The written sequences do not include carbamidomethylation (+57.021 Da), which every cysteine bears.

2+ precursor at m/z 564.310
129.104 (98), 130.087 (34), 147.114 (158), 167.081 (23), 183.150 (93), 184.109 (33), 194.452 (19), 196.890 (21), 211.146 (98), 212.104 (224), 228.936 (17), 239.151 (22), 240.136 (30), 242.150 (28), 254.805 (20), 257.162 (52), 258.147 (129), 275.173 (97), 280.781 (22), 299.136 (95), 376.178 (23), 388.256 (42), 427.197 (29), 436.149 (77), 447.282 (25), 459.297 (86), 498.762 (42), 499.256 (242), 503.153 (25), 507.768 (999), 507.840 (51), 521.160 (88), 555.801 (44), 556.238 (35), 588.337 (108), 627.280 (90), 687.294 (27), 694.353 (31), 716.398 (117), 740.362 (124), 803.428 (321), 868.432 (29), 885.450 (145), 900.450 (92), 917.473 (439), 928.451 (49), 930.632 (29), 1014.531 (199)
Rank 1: LPNSQEALQK - near certain, 99%
PTMs: none; Elemental formula: C48H82N14O17; Cleavages seen: 9 of 9; Protein match: Putative hydrolase DDAH2 (DDAH2, O95865); Order not shown by the fragments: none
Peak annotations:
- 129.10: y1-H2O
- 130.09: y1-NH3
- 147.11: y1
- 183.15: a2
- 184.11: int(PN-CO)
- 211.15: b2
- 212.10: int(PN)
- 242.15: int(LQ)
- 257.16: y2-H2O
- 258.15: y2-NH3
- 275.17: y2
- 299.14: int(PNS)
- 388.26: y3
- 427.20: int(PNSQ)
- 459.30: y4
- 498.76: y9-H2O(2+)
- 499.26: y9-NH3(2+)
- 507.77: y9(2+)
- 555.80: prec-NH3(2+)
- 556.24: int(PNSQE)
- 588.34: y5
- 627.28: int(PNSQEA)
- 716.40: y6
- 740.36: b7
- 803.43: y7
- 900.45: y8-NH3
- 917.47: y8
- 1014.53: y9

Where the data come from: The sample was prepared from Homo sapiens. For these spectra the fragmentation method was HCD.